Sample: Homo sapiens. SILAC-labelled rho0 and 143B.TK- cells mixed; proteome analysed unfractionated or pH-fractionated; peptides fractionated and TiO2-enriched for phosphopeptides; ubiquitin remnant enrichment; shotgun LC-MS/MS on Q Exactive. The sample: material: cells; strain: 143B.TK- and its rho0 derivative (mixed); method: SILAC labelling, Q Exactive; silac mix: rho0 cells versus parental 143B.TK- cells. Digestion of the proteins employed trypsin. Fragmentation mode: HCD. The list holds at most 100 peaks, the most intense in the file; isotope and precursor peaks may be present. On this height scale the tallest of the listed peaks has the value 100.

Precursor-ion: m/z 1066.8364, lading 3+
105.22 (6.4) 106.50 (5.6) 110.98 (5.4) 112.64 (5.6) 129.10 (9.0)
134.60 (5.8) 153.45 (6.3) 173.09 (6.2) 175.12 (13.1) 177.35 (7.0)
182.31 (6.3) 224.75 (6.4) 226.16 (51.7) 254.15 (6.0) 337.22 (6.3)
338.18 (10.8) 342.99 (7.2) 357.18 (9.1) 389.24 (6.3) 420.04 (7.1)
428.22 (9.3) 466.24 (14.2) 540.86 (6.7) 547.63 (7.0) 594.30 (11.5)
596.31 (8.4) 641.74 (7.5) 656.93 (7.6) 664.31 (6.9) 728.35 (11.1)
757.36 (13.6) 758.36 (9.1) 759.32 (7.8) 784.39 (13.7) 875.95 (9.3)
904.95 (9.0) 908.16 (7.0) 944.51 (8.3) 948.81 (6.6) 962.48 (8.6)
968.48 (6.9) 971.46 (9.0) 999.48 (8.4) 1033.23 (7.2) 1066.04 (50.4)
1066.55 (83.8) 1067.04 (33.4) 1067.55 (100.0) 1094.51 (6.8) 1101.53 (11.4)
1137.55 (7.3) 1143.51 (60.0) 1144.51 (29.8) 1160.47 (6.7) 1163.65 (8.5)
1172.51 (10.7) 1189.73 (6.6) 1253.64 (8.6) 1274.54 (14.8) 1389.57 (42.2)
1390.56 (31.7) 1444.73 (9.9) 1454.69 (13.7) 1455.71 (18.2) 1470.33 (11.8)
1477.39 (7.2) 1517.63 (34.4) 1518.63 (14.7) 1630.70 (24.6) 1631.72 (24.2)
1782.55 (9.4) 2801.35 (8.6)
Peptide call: SDPKPGVMTQEVGQLLQDMGDDVYQQYR picked at isotope +1 (confidence 90%)
Chemical formula: C136H213N37O48S2
Theoretical neutral mass: 3196.4805 Da
Matched intensity: 43%
Cleavages seen: 13 of 27
Organism: Homo sapiens
Residues the ladder does not order: S1-K4, P5-Q14, G20-D21, D22-V23
Fragment assignments: y1 +R at 175.12; y2 +Y at 338.18; y3 +Q at 466.24; y4 +Q at 594.30; y5 +Y at 757.36; y7 +DV at 971.46; y9 +GD at 1143.51; y10 +M at 1274.54; y11 +D at 1389.57; y12 +Q at 1517.63; y12²⁺ at 759.32; y13 +L at 1630.70; b4 at 428.22; b14 at 1454.69; b15²⁺ +L at 784.39; b17²⁺ +LQ at 904.95; b18²⁺ +D at 962.48; int. PK at 226.16; int. PGV at 254.15; int. QEV at 357.18; y5 M+1 at 758.36; y9 M+1 at 1144.51; b14 M+1 at 1455.71; y12 M+1 at 1518.63; y13 M+1 at 1631.72